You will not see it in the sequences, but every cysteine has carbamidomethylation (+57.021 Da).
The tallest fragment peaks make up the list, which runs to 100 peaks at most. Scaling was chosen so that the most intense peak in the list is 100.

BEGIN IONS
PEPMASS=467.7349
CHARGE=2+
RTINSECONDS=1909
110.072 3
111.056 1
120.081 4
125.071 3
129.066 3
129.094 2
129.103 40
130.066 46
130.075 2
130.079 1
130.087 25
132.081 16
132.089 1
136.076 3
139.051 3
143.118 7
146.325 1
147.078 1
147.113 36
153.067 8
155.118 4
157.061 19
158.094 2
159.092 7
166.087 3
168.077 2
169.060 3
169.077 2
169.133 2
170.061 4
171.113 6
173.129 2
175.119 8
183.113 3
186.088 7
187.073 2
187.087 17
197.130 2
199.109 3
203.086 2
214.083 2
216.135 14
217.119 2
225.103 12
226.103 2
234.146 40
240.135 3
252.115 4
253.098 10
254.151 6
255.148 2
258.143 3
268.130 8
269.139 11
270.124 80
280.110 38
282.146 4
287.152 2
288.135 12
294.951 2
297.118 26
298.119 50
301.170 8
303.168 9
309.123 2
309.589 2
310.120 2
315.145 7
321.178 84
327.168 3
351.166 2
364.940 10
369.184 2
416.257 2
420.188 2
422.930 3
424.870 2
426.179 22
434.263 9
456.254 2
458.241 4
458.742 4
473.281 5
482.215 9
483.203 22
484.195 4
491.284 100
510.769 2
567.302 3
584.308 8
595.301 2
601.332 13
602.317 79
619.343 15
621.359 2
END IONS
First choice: Q(+0.98)WQGLSSK
Reliability: 55%
Other candidates: QWQGLSSK as its M+1 isotope - 45%
Either deamidation, or the instrument picked a heavier isotope.
Protein match: Rho guanine nucleotide exchange factor 16 (ARHGEF16, Q5VV41)
Location: 621-628
Taxon: Homo sapiens
Precursor neutral mass: 933.455 Da
Labelled peaks, taking the likeliest candidate: 147.113 (y1) | 234.146 (y2) | 321.178 (y3) | 434.263 (y4) | 491.284 (y5) | 619.343 (y6) | 129.103 (y1-H2O) | 130.087 (y1-NH3) | 216.135 (y2-H2O) | 217.119 (y2-NH3) | 303.168 (y3-H2O) | 601.332 (y6-H2O) | 602.317 (y6-NH3) | 301.170 (y6-H2O^2) | 298.119 (b2-H2O) | 426.179 (b3-H2O) | 483.203 (b4-H2O) | 288.135 (a2) | 143.118 (internal GL-CO) | 158.094 (internal QG-CO) | 171.113 (internal GL) | 186.088 (internal QG) | 240.135 (internal GLS-H2O) | 258.143 (internal GLS) | 287.152 (internal WQ-CO) | 315.145 (internal WQ) | 159.092 (imm(W))

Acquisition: Species sampled: Homo sapiens. Proteolytic enzyme: trypsin. The spectra were recorded with HCD fragmentation.